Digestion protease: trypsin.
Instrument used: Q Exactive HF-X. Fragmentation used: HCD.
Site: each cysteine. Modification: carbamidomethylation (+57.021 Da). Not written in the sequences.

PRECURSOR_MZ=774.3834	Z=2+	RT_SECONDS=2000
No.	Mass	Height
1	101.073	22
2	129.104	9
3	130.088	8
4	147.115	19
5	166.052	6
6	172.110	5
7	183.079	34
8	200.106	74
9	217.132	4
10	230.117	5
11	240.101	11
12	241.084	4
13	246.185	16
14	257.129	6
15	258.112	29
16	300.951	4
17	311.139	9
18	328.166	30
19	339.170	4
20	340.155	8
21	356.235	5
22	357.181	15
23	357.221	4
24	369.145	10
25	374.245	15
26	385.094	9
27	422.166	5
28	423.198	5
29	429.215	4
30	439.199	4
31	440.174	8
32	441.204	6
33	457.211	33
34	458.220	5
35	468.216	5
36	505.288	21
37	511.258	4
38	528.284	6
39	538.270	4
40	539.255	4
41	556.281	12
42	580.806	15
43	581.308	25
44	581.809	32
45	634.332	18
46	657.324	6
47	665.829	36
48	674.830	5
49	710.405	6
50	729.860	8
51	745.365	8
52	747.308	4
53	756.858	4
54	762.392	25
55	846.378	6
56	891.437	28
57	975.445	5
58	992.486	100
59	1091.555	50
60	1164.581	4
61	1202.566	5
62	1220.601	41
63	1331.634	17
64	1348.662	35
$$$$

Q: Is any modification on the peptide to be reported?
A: No.

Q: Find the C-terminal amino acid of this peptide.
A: Lysine [K].

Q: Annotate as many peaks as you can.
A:
147.115: y1 +K
246.185: y2 +V
374.245: y3 +Q
505.288: y4 +M
634.332: y5 +E
762.392: y6 +Q
891.437: y7 +E
992.486: y8 +T
1091.555: y9 +V
1220.601: y10 +E
1348.662: y11 +Q
674.830: y11^2
200.106: b2 +AQ
328.166: b3 +Q
457.211: b4 +E
556.281: b5 +V
657.324: b6 +T
129.104: y1-H2O
130.088: y1-NH3
356.235: y3-H2O
357.221: y3-NH3
745.365: y6-NH3
1331.634: y11-NH3
665.829: y11-H2O^2
729.860: y12-H2O^2
183.079: b2-NH3
311.139: b3-NH3
439.199: b4-H2O
538.270: b5-H2O
539.255: b5-NH3
172.110: a2
429.215: a4
528.284: a5
230.117: QE-CO internal
240.101: QE-H2O internal
257.129: QQ internal
258.112: QE internal
339.170: QEV-H2O internal
357.181: QEV internal
101.073: Q immonium

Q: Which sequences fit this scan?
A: AQQEVTEQEMQVK
Match confidence: 99%
Lower-ranked matches: nothing close

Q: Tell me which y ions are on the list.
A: y1, y2, y3, y4, y5, y6, y7, y8, y9, y10 and y11.

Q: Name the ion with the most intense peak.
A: The annotation at m/z 992.486 is y8, which stands for the last 8 residues (TEQEMQVK), charge 1+.